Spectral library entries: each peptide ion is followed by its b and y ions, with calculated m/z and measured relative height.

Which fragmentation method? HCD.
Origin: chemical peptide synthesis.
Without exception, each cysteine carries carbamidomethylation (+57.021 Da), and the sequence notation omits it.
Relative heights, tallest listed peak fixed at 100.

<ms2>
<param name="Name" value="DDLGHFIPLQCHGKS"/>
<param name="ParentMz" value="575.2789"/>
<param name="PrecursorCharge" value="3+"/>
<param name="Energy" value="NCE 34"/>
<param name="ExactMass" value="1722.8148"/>
<peak_mz>106.050 231.061 234.145 269.616 291.166 294.632 344.145 358.661 399.693 428.225 448.219 463.729 538.226 588.256 593.805 662.335 685.294 690.846 716.314 717.335 747.388 798.378 829.398 926.451 1008.515</peak_mz>
<abundance>90 42 20 4 18 5 9 5 15 33 27 63 42 41 6 16 89 11 37 15 9 100 20 56 11</abundance>
<ion>"y1" "b2" "y2" "b5(2+)" "y3" "y5(2+)" "b3" "y6(2+)" "b7(2+)" "y4" "b8(2+)" "y8(2+)" "b5" "y5" "y10(2+)" "y11(2+)" "b6" "y12(2+)" "y6" "b12(2+)" "y13(2+)" "b7" "y7" "y8" "b9"</ion>
</ms2>

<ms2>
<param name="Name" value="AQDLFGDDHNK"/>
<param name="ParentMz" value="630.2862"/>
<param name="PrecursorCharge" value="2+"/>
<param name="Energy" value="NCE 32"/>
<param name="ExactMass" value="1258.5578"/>
<peak_mz>147.113 200.103 261.156 315.130 398.215 416.683 428.214 473.225 513.242 530.738 594.768 685.290 747.331 832.358 945.442 1060.469</peak_mz>
<abundance>25 32 100 56 15 3 24 2 9 2 4 38 2 38 14 36</abundance>
<ion>"y1" "b2" "y2" "b3" "y3" "y7(2+)" "b4" "y8(2+)" "y4" "y9(2+)" "y10(2+)" "y6" "b7" "y7" "y8" "y9"</ion>
</ms2>

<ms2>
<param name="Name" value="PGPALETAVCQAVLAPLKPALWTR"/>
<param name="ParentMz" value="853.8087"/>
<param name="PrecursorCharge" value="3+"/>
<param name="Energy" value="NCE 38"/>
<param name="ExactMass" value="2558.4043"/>
<peak_mz>155.081 175.119 252.134 276.167 323.171 372.214 436.255 436.261 462.246 541.329 565.298 575.330 576.848 646.367 666.346 737.383 743.420 836.451 862.487 871.515 984.599 996.482 1081.652 1124.541 1152.689 1195.578 1265.773 1294.646 1364.841 1435.878 1563.937</peak_mz>
<abundance>29 13 14 4 37 2 27 27 5 6 26 3 5 3 10 21 74 40 4 14 8 8 100 6 37 11 29 6 9 4 3</abundance>
<ion>"b2" "y1" "b3" "y2" "b4" "y6(2+)" "b5" "y7(2+)" "y3" "y9(2+)" "b6" "y4" "y10(2+)" "y5" "b7" "b8" "y6" "b9" "y15(2+)" "y7" "y8" "b10" "y9" "b11" "y10" "b12" "y11" "b13" "y12" "y13" "y14"</ion>
</ms2>